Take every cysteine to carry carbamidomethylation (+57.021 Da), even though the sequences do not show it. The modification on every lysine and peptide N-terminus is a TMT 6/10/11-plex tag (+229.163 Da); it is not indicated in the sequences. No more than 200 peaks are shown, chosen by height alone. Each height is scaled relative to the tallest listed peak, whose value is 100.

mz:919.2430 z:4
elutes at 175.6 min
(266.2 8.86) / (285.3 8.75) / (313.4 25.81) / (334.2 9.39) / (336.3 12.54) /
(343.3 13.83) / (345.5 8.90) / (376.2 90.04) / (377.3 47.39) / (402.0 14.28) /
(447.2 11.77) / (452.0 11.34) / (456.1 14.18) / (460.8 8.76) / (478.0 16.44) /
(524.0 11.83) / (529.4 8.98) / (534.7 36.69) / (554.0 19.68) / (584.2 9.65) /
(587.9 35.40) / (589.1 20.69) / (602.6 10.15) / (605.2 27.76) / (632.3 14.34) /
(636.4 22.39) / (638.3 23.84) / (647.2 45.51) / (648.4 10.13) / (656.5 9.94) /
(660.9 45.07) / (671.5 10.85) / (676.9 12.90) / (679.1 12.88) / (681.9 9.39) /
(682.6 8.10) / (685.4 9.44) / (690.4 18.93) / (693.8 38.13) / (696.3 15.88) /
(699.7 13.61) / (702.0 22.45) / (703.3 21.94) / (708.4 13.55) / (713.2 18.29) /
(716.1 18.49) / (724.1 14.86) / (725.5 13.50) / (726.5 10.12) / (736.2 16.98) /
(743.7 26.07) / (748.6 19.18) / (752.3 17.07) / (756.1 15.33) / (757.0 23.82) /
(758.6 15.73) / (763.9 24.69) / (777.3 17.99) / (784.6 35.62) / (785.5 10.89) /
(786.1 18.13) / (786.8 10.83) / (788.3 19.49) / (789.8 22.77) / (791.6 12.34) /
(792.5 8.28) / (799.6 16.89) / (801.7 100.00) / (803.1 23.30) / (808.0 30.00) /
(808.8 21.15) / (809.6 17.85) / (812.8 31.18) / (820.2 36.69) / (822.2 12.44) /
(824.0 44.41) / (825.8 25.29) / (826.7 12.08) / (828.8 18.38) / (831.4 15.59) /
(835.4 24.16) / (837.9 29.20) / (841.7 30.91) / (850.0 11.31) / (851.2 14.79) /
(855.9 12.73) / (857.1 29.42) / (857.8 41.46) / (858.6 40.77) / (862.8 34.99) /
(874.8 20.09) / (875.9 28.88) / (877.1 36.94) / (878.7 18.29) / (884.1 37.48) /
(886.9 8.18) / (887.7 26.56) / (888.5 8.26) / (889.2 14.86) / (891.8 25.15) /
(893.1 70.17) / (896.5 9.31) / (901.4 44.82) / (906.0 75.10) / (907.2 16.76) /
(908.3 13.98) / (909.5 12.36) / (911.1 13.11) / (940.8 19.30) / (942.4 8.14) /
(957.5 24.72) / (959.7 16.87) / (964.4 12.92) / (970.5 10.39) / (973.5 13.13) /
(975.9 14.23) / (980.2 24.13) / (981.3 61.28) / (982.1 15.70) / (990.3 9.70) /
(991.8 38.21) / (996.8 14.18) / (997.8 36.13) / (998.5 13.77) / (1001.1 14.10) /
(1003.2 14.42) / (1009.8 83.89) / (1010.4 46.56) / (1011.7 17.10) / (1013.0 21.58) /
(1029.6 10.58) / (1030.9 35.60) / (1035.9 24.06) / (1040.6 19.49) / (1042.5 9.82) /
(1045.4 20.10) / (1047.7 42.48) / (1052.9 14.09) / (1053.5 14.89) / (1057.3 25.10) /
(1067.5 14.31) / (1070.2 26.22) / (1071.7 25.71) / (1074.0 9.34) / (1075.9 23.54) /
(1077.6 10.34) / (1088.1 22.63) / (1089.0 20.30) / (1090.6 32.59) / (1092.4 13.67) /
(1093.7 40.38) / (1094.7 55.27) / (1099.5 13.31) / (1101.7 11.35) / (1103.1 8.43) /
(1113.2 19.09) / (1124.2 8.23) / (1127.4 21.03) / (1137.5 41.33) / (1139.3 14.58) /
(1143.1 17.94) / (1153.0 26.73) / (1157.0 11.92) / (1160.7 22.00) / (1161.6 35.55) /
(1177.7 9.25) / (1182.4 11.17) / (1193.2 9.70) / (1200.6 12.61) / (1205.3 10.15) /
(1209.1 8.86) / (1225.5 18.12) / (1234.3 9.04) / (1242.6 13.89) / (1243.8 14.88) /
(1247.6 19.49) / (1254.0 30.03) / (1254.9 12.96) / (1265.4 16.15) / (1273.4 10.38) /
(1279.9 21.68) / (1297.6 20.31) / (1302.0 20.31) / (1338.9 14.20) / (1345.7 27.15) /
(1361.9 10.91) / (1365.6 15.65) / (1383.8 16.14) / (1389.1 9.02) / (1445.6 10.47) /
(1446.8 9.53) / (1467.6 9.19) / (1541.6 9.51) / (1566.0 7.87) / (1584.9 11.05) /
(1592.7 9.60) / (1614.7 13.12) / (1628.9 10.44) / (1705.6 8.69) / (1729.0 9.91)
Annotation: 376.2 = y1; 1009.8 = b17++; 893.1 = y17++; 981.3 = b16++; 647.2 = y4; 857.8 = y16++; 1030.9 = y19++; 605.2 = b3; 1160.7 = b21++; 1053.5 = y8; 343.3 = b1; 447.2 = y2; 1592.7 = y30++
Interpretation: LM[Oxidation]DALGLLTNDLVFQAGSGGTSLTSM[Oxidation]TALSAK
Match confidence: fairly high
Modified residues: oxidation on M2 and oxidation on M26
Theoretical neutral mass: 3672.9360 Da
Protein match: Citrate lyase alpha chain (PAPYR_9652, A0ABQ8U7X2)
Position in protein: 282-313
Protein's organism: Paratrimastix pyriformis

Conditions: Sample organism: Paratrimastix pyriformis. Experimental condition: material: cells; tmt channels: differential centrifugation subcellular fractions (LOPIT). Digestion enzyme: trypsin. The instrument in this experiment was Orbitrap Fusion; ions were fragmented by CID. Fragment masses are of low resolution, good to about 0.5 m/z.